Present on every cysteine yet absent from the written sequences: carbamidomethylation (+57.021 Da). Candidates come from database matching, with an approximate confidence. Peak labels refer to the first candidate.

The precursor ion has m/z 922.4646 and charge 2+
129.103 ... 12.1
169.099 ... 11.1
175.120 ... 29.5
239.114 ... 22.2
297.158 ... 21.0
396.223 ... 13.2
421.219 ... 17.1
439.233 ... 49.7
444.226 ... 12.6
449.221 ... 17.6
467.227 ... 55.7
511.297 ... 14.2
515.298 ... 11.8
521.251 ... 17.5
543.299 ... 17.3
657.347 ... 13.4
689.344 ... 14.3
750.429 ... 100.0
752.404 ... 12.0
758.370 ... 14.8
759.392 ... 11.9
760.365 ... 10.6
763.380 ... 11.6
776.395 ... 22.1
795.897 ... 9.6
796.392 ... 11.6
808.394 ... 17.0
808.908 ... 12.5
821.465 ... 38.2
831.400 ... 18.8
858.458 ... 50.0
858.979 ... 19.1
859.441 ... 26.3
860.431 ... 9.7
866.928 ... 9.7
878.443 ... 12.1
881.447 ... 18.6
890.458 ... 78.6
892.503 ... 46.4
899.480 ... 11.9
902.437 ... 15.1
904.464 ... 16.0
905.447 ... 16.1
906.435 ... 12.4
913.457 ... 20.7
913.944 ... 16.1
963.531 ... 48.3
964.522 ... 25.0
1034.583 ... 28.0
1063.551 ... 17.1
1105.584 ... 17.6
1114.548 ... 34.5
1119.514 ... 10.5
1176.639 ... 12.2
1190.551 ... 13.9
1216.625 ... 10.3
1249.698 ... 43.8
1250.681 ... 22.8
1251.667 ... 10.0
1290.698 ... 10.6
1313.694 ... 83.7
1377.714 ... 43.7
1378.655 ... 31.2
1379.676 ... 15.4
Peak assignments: 175.120 y(1) +R | 521.251 y(5) | 763.380 y(7) +LE | 1377.714 y(13) | 689.344 y(13)^2 | 808.394 y(15)^2 +TH | 467.227 b(4) | 1313.694 y(13)-64 | 657.347 y(13)-64^2 | 449.221 b(4)-18 | 439.233 a(4) | 890.458 p-64^2 | 913.457 p-18^2 | 913.944 p-17^2
Assignment: LDTHPAM(ox)VTVLEM(ox)GAAR - strong, 90%
PTMs: oxidation on M7 and oxidation on M13; Chemical formula: C77H130N22O26S2; Calculated mass: 1842.8968 Da; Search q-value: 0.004; Species: Homo sapiens; Observed mass: 1842.915 Da

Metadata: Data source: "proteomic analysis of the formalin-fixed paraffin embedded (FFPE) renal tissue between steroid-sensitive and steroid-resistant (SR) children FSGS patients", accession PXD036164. The sample was sourced from Homo sapiens. Experimental condition: material: kidney biopsy, formalin-fixed paraffin-embedded; clinical group: focal segmental glomerulosclerosis (children). Digestion of the proteins employed trypsin. Acquisition details: instrument Q Exactive HF, fragmentation HCD.